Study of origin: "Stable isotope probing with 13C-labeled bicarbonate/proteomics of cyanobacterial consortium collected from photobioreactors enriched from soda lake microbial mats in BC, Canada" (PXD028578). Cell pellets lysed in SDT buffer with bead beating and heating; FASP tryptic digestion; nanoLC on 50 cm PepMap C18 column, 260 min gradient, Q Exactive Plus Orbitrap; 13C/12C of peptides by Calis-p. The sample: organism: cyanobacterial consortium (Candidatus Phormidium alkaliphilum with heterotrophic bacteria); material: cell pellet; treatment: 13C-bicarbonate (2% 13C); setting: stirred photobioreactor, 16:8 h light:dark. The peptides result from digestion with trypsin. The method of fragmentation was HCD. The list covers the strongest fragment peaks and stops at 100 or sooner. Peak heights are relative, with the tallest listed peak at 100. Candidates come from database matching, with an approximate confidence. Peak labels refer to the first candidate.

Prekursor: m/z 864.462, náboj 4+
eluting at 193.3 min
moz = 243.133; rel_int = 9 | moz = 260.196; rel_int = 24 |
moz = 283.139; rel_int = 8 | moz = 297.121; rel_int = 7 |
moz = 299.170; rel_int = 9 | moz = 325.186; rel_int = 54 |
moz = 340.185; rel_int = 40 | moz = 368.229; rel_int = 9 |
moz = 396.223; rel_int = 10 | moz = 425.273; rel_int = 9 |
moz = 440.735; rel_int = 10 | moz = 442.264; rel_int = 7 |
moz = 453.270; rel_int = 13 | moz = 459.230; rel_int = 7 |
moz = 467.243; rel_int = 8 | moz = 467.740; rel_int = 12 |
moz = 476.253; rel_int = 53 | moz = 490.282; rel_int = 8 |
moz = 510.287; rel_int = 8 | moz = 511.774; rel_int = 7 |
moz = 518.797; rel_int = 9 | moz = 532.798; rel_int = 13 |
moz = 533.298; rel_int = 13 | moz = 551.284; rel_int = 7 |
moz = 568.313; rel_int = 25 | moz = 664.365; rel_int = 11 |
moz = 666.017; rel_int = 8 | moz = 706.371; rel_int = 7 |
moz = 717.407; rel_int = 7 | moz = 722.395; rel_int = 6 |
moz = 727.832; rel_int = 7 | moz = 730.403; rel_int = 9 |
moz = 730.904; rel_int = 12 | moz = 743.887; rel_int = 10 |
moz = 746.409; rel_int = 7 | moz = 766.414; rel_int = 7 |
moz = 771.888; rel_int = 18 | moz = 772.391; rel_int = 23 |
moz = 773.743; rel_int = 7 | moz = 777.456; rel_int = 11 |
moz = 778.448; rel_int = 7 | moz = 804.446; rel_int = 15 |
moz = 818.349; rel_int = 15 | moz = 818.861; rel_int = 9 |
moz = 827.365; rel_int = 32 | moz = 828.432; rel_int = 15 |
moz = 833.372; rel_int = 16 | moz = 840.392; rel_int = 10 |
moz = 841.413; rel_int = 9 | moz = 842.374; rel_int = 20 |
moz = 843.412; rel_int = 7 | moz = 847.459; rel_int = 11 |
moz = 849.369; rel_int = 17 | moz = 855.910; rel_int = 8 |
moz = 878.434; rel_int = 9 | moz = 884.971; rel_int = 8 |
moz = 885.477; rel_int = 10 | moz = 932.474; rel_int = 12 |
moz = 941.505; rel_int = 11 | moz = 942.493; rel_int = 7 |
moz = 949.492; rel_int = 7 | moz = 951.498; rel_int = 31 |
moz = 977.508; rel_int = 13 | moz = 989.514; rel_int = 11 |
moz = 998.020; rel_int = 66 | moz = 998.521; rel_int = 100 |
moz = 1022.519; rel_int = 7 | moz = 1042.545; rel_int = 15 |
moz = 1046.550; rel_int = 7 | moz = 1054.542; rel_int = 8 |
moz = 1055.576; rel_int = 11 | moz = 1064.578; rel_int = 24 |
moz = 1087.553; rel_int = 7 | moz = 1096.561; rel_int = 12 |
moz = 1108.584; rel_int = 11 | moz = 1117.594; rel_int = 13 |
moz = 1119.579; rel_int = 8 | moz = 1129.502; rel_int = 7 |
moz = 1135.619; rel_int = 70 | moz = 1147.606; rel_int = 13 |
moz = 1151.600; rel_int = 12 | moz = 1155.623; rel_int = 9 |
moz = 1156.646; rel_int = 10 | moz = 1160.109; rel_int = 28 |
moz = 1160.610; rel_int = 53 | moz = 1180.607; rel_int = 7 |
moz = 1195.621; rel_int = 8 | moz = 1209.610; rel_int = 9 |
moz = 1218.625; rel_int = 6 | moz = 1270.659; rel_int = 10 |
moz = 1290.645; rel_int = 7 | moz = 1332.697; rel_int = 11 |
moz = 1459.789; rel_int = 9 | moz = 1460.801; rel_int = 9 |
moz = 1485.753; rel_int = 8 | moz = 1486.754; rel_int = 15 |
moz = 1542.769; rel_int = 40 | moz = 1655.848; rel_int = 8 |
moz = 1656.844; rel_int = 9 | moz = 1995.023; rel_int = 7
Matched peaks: nothing assigned
Candidate peptides: none found